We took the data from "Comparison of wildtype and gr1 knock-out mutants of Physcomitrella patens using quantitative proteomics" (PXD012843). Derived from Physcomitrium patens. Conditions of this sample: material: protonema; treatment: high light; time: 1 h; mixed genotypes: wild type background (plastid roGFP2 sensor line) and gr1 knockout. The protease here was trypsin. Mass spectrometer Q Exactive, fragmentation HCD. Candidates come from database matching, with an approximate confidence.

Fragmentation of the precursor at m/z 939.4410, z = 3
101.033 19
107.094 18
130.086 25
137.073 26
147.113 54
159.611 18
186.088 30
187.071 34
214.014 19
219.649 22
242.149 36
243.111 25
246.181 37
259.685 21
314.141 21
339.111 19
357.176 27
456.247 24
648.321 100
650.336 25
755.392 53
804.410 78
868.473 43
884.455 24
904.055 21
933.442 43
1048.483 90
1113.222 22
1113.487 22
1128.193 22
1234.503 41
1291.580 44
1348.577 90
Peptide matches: {"GALDVDALIGANASAEGGGEDEGVSDEAVK": "fairly high, 90%"}
PTMs: none | Error: +0.6 ppm | Intensity explained: 70% | Bond coverage: 13 of 29 | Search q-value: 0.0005 | Organism: Physcomitrium patens | Residues whose order the peaks leave open: G1-L3, D6-L8, G10-E16, G18-E20, G23-V24, S25-A28
Fragment annotation: y1-NH3 = 130.086 | y1 = 147.113 | int(AN) = 186.088 | int(DA) = 187.071 | b3 = 242.149 | int(GAN) = 243.111 | y2 = 246.181 | b4 = 357.176 | b5 = 456.247 | y6 = 648.321 | b8 = 755.392 | y8 = 804.410 | b9 = 868.473 | y9 = 933.442 | y10 = 1048.483 | y13 = 1291.580 | y14 = 1348.577